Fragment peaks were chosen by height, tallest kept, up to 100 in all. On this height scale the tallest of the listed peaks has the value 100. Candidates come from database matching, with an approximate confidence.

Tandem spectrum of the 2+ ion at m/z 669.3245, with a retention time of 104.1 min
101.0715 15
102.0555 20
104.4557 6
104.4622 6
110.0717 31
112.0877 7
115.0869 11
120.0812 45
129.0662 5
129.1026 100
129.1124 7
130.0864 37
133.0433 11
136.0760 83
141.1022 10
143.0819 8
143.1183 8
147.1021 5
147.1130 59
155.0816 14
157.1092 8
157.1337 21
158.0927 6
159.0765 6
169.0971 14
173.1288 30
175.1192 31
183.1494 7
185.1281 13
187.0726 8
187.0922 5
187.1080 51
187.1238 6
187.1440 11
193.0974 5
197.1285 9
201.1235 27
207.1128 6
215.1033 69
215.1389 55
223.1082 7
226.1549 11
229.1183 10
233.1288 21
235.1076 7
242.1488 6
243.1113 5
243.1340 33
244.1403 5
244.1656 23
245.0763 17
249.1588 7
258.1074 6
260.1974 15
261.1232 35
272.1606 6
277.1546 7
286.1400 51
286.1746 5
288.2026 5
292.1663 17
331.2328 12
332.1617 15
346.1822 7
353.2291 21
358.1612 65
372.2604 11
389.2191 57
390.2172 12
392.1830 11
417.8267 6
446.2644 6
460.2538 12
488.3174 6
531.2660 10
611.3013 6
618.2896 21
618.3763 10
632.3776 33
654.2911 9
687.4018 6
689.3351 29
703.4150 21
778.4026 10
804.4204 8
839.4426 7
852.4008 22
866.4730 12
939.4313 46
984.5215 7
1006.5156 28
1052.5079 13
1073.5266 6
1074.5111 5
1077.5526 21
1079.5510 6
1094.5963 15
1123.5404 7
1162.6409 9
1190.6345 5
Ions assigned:
175.1192 y1
346.1822 y4
531.2660 y6
618.2896 y7
689.3351 y8
852.4008 y9
939.4313 y10
1052.5079 y11
1123.5404 y12
215.1033 b2
286.1400 b3
157.1092 y1-H2O
158.0927 y1-NH3
187.1080 a2
243.1113 internal ANG
272.1606 internal ALS
112.0877 R-NH3 immonium
129.1124 R immonium
136.0760 Y immonium
Leading candidate: DVALSYASANGGGR
How sure: confident
Elemental formula: C55H88N18O21 | Theoretical neutral mass: 1336.6371 Da | Source protein: Ketol-acid reductoisomerase (NADP(+)) (ilvC, Q7WCP6) | Protein's organism: Bordetella bronchiseptica
Likely co-fragmented peptide: RPVPPAC[Carbamidomethyl]LDALK (2+), giving y1 147.1130, y2 260.1974, y3 331.2328, b3 353.2291, y4 446.2644, b6 618.3763, b7 778.4026, y9 984.5215, b9 1006.5156, b10 1077.5526, b11 1190.6345

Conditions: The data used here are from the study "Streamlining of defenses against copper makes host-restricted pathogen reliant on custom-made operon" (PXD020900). The sample under study is from Bordetella bronchiseptica. French press lysis; ultracentrifugation into soluble and insoluble fractions; short SDS-PAGE stacking, one gel slice per sample, in-gel trypsin digestion; nanoLC C18 500 mm, 170 min gradient; Q Exactive HCD top-15 DDA. Sample details: material: cells; medium: Stainer-Scholte medium. Enzymatic digestion was performed using trypsin. Acquired on Q Exactive.